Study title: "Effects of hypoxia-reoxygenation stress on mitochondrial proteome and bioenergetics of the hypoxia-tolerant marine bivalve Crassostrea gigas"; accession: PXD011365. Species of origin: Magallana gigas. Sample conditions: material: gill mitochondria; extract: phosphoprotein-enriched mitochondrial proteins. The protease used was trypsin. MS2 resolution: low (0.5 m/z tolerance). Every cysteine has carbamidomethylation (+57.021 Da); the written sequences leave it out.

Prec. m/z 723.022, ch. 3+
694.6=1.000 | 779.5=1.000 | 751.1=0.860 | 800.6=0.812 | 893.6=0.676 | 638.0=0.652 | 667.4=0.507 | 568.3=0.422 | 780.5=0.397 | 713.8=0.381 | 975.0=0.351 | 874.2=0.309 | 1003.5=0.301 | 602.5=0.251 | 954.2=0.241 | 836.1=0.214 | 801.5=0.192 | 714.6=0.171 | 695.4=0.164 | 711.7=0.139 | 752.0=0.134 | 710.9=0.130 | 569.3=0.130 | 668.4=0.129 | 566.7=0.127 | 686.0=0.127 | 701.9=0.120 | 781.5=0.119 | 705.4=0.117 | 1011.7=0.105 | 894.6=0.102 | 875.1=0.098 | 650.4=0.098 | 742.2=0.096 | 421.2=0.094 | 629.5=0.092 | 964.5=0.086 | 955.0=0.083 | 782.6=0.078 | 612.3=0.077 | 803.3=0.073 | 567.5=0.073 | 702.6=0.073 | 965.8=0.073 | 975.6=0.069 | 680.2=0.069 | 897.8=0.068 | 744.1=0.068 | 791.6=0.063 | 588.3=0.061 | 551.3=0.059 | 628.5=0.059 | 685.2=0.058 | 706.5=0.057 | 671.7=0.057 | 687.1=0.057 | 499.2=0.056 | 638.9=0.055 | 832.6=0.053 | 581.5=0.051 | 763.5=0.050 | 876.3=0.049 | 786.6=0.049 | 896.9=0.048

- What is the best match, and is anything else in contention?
  M[+15.9949]LNEDELRDAALLVFCNK - 0.99

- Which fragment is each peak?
  694.6 = b12^2, 751.1 = b13^2, 800.6 = b14^2, 893.6 = y7, 638.0 = b11^2, 667.4 = y5, 568.3 = y4, 874.2 = b15^2, 602.5 = b10^2, 954.2 = y16^2 or b16^2, 710.9 = y12^2, 569.3 = y4 13C, 668.4 = y5 13C, 894.6 = y7 13C, 650.4 = y5-NH3, 742.2 = b13-H2O^2, 421.2 = y3, 964.5 = y8, 551.3 = y4-NH3, 832.6 = y14^2, 763.5 = y6-NH3

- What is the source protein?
  ADP-ribosylation factor (A0A8W8MRV1), residues 110 to 127.

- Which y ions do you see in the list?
  y3, y4, y5, y7, y8, y12 and y14.

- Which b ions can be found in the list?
  b10, b11, b12, b13, b14 and b15.

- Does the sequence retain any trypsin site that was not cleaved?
  Uncut after R8; total 1.